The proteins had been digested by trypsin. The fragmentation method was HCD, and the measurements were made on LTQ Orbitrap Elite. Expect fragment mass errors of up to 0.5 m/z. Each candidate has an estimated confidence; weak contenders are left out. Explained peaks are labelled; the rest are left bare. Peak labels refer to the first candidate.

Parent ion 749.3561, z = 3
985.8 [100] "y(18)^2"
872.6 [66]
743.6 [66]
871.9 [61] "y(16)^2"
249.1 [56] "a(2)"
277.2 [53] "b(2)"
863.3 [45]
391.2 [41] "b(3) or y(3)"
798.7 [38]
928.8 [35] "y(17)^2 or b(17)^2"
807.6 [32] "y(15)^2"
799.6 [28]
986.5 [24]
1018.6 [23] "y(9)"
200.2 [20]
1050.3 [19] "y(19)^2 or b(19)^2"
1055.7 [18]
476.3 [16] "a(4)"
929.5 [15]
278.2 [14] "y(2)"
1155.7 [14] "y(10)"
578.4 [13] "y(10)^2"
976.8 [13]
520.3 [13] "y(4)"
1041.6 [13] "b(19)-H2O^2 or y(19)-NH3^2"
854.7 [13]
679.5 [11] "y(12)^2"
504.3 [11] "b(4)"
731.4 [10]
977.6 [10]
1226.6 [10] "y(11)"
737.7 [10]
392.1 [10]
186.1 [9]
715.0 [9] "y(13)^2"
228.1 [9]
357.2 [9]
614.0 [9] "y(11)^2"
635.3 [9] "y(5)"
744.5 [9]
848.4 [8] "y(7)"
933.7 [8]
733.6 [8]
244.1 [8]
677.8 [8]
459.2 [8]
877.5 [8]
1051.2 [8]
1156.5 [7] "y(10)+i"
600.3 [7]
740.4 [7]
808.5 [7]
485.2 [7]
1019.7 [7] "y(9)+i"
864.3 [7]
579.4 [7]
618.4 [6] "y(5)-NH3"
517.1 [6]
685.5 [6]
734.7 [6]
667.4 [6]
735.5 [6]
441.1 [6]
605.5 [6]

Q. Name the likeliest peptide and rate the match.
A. FENIEQGAMAHGINVDELMK
Match probability: 0.99

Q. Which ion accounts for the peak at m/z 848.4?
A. That's y(7) at m/z 848.4, in other words the last 7 residues (NVDELMK), charge 1+.

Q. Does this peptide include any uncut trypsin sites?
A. There are none.

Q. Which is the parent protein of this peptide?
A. DUF1858 domain-containing protein (Ccel_1108, B8HZW7, Ruminiclostridium cellulolyticum), residues 37 to 56.

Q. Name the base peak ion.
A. m/z 985.8 is y(18)^2: the last 18 residues (NIEQGAMAHGINVDELMK), charge 2+.